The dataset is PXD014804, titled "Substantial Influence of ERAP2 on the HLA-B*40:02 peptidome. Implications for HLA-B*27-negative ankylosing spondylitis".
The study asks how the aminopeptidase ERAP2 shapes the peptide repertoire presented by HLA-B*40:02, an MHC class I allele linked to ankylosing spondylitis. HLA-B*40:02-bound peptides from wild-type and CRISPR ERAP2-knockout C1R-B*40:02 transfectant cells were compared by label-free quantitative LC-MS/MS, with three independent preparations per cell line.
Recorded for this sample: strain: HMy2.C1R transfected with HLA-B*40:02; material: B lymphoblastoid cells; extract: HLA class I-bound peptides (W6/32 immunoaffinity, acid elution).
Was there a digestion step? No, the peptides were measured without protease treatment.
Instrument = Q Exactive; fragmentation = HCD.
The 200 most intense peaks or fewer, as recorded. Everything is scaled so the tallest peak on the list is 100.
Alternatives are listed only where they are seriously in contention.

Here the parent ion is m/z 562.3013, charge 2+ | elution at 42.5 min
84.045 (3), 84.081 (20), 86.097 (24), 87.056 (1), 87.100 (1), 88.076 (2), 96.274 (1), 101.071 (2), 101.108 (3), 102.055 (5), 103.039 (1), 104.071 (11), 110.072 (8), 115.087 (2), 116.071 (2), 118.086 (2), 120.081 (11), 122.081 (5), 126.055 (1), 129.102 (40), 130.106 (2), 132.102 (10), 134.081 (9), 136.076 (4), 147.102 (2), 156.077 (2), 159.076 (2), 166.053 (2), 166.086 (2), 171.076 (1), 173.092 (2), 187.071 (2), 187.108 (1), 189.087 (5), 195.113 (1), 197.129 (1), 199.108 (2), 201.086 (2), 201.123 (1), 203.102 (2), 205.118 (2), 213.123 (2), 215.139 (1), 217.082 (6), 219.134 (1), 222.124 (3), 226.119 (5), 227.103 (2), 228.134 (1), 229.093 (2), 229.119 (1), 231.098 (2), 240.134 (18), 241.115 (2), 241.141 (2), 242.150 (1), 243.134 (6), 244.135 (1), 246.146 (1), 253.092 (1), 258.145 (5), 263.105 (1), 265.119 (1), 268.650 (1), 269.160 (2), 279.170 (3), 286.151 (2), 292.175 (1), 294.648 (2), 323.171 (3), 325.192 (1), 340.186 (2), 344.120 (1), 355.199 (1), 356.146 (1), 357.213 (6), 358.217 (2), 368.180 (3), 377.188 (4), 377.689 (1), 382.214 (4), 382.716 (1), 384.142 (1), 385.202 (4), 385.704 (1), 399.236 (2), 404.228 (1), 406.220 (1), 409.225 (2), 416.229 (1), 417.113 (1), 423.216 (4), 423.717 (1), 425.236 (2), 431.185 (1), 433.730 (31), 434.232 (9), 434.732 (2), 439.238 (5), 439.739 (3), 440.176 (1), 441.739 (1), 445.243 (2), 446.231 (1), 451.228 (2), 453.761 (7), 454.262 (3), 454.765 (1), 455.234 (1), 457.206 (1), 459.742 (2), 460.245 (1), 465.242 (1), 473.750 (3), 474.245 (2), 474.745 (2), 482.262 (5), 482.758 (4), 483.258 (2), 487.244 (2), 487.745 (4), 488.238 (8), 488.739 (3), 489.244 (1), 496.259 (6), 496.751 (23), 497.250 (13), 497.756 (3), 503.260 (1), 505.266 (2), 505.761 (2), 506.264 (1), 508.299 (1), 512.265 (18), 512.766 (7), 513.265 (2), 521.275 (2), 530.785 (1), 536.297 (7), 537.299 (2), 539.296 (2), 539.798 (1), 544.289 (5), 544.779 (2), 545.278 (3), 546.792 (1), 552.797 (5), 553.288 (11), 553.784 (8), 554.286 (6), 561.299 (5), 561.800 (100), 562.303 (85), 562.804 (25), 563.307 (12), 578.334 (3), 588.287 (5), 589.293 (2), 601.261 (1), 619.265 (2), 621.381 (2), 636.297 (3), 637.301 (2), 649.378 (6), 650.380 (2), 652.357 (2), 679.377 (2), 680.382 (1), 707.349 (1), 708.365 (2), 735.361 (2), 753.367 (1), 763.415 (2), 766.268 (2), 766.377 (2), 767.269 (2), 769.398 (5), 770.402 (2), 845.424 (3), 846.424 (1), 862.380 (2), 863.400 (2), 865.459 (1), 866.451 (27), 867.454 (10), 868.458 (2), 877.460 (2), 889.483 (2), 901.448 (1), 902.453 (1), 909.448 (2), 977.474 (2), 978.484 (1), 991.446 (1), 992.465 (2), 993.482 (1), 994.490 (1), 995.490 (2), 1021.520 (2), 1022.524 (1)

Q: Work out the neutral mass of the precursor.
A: Multiplying (m/z − 1.00728) by 2 gives a neutral mass of 1122.588 Da.

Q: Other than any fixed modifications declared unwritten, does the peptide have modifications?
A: The answer is no.

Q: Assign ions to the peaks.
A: 132.102 = y1+, 279.170 = y2+, 416.229 = y3+, 544.289 = y5+, 769.398 = y7+, 385.202 = y7++, 866.451 = y8+, 433.730 = y8++, 995.490 = y9+, 258.145 = b2+, 355.199 = b3+, 708.365 = b7+, 845.424 = b8+, 423.216 = b8++, 496.751 = b9++, 977.474 = y9-H2O+, 240.134 = b2-H2O+, 241.115 = b2-NH3+, 487.745 = b9-H2O++, 488.238 = b9-NH3++, 101.108 = a1+, 553.288 = parent-H2O++, 195.113 = internal-PP, 199.108 = internal-EP-CO, 226.119 = internal-PQ, 227.103 = internal-EP, 323.171 = internal-PPQ, 451.228 = internal-PPQGA, 588.287 = internal-PPQGAH, 84.045 = imm. E-H2O, 84.081 = imm. K-NH3, 86.097 = imm. L/I, 101.071 = imm. Q, 102.055 = imm. E, 110.072 = imm. H, 120.081 = imm. F, 87.100 = imm. L/I iso1, 385.704 = y7++ iso1, 423.717 = b8++ iso1, 434.232 = y8++ iso1, 434.732 = y8++ iso2, 488.739 = b9-NH3++ iso1, 489.244 = b9-NH3++ iso2, 497.250 = b9++ iso1, 497.756 = b9++ iso2, 589.293 = internal-PPQGAH iso1, 770.402 = y7+ iso1, 846.424 = b8+ iso1, 867.454 = y8+ iso1, 868.458 = y8+ iso2, 978.484 = y9-H2O+ iso1

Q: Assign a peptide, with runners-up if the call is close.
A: {"KEPPQGAHFL": "secure, 99%"}

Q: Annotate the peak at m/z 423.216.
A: It is b8++ at m/z 423.216: the first 8 residues (KEPPQGAH), charge 2+.

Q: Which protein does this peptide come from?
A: Dihydrofolate reductase (DHFR, P00374), residues 81 to 90; it is shared, with other genes numbering 1.

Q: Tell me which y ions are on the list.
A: y1, y2, y3, y5, y7, y8 and y9.

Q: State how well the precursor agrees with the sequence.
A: The deviation from the calculated m/z of 562.2984 is +5.2 ppm.